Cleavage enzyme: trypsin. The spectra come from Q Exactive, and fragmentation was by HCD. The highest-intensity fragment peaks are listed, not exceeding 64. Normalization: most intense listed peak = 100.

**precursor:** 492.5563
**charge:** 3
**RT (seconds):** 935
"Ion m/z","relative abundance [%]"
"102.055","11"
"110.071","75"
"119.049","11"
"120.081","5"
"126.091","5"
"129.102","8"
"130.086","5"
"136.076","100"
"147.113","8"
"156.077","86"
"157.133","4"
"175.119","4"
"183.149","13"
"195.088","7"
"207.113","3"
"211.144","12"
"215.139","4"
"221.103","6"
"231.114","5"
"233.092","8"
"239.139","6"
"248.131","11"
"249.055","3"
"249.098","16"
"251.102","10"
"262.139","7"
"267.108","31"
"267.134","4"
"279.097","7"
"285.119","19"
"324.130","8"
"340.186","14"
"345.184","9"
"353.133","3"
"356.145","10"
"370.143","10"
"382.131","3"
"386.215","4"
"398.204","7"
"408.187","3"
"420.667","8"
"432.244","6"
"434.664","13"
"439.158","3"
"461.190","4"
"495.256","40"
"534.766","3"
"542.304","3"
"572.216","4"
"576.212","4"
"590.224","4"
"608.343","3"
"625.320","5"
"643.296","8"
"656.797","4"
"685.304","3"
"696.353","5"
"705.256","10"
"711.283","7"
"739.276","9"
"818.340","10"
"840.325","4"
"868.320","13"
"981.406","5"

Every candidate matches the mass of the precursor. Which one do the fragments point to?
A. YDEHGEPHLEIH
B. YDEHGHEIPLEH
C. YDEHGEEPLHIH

It's B: YDEHGHEIPLEH.

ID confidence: 0.99
Assigned peaks:
ion	m/z
imm Y	136.076
y1	156.077
imm H	110.071
y4	495.256
y2-18	267.108
y2	285.119
internal EIP	340.186
internal IP-28	183.149
b7	868.320
b7^2	434.664
internal IP	211.144
y4^2	248.131
imm E	102.055
b6^2	370.143
a2	251.102
b6	739.276
internal EHG	324.130
b2	279.097
y3	398.204
a6	711.283
internal HG	195.088
b8	981.406
internal EHGH	461.190
y11^2	656.797
a7	840.325
y5	608.343
y9^2	534.766
internal DEHG	439.158